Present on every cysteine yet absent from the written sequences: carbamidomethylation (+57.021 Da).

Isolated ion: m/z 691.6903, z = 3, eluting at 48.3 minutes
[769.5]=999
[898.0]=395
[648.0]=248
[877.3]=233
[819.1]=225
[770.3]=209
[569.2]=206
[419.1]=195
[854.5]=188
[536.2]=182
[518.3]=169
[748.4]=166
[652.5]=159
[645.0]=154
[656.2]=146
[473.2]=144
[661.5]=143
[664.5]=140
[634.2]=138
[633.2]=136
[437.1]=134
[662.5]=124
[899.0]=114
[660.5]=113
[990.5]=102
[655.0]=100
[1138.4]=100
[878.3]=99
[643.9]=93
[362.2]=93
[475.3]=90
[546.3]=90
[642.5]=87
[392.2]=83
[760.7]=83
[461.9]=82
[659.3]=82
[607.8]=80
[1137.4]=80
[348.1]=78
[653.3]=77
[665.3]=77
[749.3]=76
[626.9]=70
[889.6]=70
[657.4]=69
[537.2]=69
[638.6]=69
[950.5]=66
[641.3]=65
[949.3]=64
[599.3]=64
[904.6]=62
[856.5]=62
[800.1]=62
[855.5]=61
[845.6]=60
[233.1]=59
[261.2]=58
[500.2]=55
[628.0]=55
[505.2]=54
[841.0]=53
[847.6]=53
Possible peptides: {"[Formyl]-IHSAVPLLCDQQHAINTK": "85%", "none of these": "15%"}
Monoisotopic mass: 2072.0473 Da; Explained intensity: 45%; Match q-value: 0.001; Taxon: Trypanosoma cruzi; Residues whose order the peaks leave open: C9-H13, N16-K18
Peak labels:
[769.5]=999 y13^2
[898.0]=395 y16^2
[648.0]=248 none
[877.3]=233 none
[819.1]=225 y14^2
[770.3]=209 none
[569.2]=206 none
[419.1]=195 b4-18
[854.5]=188 y15^2
[536.2]=182 b5
[518.3]=169 b5-18
[748.4]=166 none
[652.5]=159 none
[645.0]=154 y17^3
[656.2]=146 none
[473.2]=144 none
[661.5]=143 none
[664.5]=140 y11^2
[634.2]=138 none
[633.2]=136 b6
[437.1]=134 b4
[662.5]=124 none
[899.0]=114 none
[660.5]=113 none
[990.5]=102 none
[655.0]=100 none
[1138.4]=100 none
[878.3]=99 none
[643.9]=93 none
[362.2]=93 y3
[475.3]=90 y4
[546.3]=90 y5
[642.5]=87 none
[392.2]=83 none
[760.7]=83 none
[461.9]=82 none
[659.3]=82 none
[607.8]=80 y10^2
[1137.4]=80 none
[348.1]=78 b3-18
[653.3]=77 none
[665.3]=77 none
[749.3]=76 none
[626.9]=70 none
[889.6]=70 none
[657.4]=69 none
[537.2]=69 b5 13C
[638.6]=69 none
[950.5]=66 none
[641.3]=65 none
[949.3]=64 none
[599.3]=64 none
[904.6]=62 none
[856.5]=62 b15^2
[800.1]=62 b14^2
[855.5]=61 none
[845.6]=60 none
[233.1]=59 none
[261.2]=58 b2-18
[500.2]=55 none
[628.0]=55 none
[505.2]=54 none
[841.0]=53 none
[847.6]=53 none

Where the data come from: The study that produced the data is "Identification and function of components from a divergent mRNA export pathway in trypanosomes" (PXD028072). Organism(s): Trypanosoma cruzi Dm28c. The sample: strain: Dm28c; treatment: pull-down bait TcSub2. Peptides were produced with trypsin as the protease. Instrument of acquisition: LTQ Orbitrap XL ETD. Fragments were measured at unit resolution, so match them within 0.5 m/z.